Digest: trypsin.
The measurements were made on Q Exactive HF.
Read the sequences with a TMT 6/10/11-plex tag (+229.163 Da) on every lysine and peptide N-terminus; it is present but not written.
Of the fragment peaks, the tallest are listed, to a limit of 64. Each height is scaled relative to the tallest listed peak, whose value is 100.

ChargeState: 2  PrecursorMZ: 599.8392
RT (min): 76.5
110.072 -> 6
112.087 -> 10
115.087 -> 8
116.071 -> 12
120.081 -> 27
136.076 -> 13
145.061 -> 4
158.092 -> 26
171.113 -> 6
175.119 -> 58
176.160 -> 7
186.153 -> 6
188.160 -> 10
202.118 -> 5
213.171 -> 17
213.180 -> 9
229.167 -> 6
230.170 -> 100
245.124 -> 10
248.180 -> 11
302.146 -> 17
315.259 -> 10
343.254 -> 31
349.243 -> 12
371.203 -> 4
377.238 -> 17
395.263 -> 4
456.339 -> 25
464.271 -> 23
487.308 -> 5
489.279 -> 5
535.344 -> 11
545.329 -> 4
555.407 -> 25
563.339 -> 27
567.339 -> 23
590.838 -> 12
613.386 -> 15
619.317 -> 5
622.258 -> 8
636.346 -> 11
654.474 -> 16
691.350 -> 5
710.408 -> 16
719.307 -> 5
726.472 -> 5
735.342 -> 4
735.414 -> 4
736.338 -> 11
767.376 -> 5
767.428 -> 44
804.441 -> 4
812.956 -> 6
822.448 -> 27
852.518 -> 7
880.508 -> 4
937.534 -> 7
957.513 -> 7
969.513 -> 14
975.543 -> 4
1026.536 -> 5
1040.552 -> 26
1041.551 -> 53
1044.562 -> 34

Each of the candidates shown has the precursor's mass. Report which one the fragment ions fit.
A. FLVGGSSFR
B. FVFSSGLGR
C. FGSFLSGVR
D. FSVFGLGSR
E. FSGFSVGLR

Candidate D: FSVFGLGSR. Looking at matched b and y ions, we get 3 for A, 5 for B, 3 for C, 12 for D and 5 for E.

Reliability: secure, 99%
Labelled peaks:
| m/z | ion |
|---|---|
| 175.119 | y1 +R |
| 489.279 | y5 |
| 636.346 | y6 +F |
| 735.414 | y7 +V |
| 822.448 | y8 +S |
| 377.238 | b1 +F |
| 464.271 | b2 +S |
| 563.339 | b3 +V |
| 710.408 | b4 +F |
| 767.428 | b5 +G |
| 880.508 | b6 +L |
| 937.534 | b7 +G |
| 158.092 | y1-NH3 |
| 245.124 | y2-NH3 |
| 302.146 | y3-NH3 |
| 619.317 | y6-NH3 |
| 804.441 | y8-H2O |
| 545.329 | b3-H2O |
| 349.243 | a1 |
| 535.344 | a3 |
| 852.518 | a6 |
| 590.838 | p-H2O(2+) |
| 112.087 | imm R-NH3 |
| 120.081 | imm F |
| 230.170 | cleaved tag |